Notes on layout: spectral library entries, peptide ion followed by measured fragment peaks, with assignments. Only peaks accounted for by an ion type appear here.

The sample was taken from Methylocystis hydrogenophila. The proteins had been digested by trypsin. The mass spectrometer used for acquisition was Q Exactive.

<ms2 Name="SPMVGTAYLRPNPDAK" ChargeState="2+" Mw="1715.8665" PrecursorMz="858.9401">
<m_z>129.10 130.09 147.11 157.10 185.09 200.14 201.11 201.12 218.15 229.10 288.14 298.12 316.13 328.17 387.21 412.22 415.20 430.23 454.21 472.22 555.26 573.27 623.33 626.30 641.33 644.31 651.84 692.37 701.38 766.90 777.36 797.42 815.42 849.94 910.52 1073.57 1076.55 1144.61 1245.66 1284.66 1285.66 1287.66 1302.68 1401.75 1499.73 1532.80 1570.77</m_z>
<int>0.158 0.059 0.138 0.208 0.226 0.021 0.019 0.043 0.332 0.066 0.037 0.154 0.441 0.045 0.202 0.020 0.205 0.115 0.020 0.078 0.060 0.039 0.042 0.057 0.135 0.052 0.129 0.019 0.159 0.122 0.020 0.124 0.224 0.209 0.139 0.234 0.133 0.253 0.251 0.067 0.081 0.103 1.000 0.261 0.255 0.147 0.042</int>
<assignment>"y1-H2O+" "y1-NH3+" "y1+" "a2+" "b2+" "y2-H2O+" "internal-PM-CO" "y2-NH3+" "y2+" "internal-PM" "a3+" "b3-H2O+" "b3+" "internal-PMV" "a4+" "y4-H2O+" "b4+" "y4+" "b5-H2O+" "b5+" "b6-H2O+" "b6+" "y11++" "b7-H2O+" "y6+" "b7+" "y12++" "y13-H2O++" "y13++" "y14++" "b15-NH3++" "y7+" "y15++" "precursor-H2O++" "y8+" "y9+" "b10+" "y10+" "y11+" "y12-H2O+" "y12-NH3+" "b12+" "y12+" "y13+" "b14+" "y14+" "b15+"</assignment>
</ms2>
Conf.: confident, 99%